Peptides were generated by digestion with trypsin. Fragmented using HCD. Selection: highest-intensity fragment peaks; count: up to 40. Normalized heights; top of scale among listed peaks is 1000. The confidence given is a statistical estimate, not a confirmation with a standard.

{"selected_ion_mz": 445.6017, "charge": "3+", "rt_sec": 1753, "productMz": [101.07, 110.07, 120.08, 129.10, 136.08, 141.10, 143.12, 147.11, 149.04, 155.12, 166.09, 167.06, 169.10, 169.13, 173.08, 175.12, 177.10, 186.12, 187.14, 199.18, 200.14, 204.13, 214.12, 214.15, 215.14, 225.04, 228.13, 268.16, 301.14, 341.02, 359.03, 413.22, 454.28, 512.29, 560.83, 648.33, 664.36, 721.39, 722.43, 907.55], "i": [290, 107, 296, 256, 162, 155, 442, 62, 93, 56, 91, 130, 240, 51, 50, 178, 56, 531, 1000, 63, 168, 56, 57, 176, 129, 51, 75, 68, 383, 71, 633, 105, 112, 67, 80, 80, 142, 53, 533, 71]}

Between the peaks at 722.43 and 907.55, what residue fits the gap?
A residue mass of 185.12, that of lysine (K) with carbamidomethylation, matches the observed gap of 185.12.

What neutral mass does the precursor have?
A neutral mass of 1333.783 Da follows from (m/z − 1.00728) × 3.

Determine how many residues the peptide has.
Its length is 11 residues.

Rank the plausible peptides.
TLNVK[Carbamidomethyl]PLVTHR (confidence 90%)

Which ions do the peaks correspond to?
a2 187.14; y6 722.43; y1 175.12; b2 215.14; y7^2 454.28; immonium H 110.07; y3 413.22; y9^2 560.83; y7 907.55; y4 512.29

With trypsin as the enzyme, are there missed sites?
Zero missed sites.

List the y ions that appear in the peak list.
y1, y3, y4, y6, y7 and y9.

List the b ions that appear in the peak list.
b2.